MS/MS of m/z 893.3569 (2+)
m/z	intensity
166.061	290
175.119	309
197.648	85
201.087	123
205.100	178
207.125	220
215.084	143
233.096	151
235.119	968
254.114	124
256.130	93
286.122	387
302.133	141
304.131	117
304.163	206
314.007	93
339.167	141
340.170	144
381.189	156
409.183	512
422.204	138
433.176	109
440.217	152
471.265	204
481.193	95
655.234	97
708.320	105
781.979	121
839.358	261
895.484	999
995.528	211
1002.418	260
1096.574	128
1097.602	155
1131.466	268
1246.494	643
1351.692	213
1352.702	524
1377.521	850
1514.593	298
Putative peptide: SSPHMDEYMTSSEER
How sure: very high, 99%
Elemental formula: C71H108N20O30S2; Explained intensity: 38%; Cleavages seen: 9 of 14; Source protein: DUF4460 domain-containing protein (LtaPh_2619800, A0A640KJ79); Species: Leishmania tarentolae; Order not fixed by the main ion series: S1-P3, T10-E13
Peak labels: 1377.521 [y11]; 1246.494 [y10]; 409.183 [b4]; 175.119 [y1]; 1514.593 [y12]; 1131.466 [y9]; 839.358 [y7]; 1002.418 [y8]; 304.163 [y2]; 381.189 [a4]; 254.114 [b3-18]; 708.320 [y6]
Another precursor seems to contribute: MTAEPSATTPPSAAPGAAR [z=2] - 233.096 [b2]; 304.131 [b3]; 433.176 [b4]; 471.265 [y5]; 995.528 [y11]; 1096.574 [y12]; 1351.692 [y15]

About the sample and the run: Species in the dataset: Leishmania tarentolae and Trypanosoma cruzi cruzi. Digestion of the proteins employed trypsin. MS instrument: Q Exactive | fragmentation: HCD.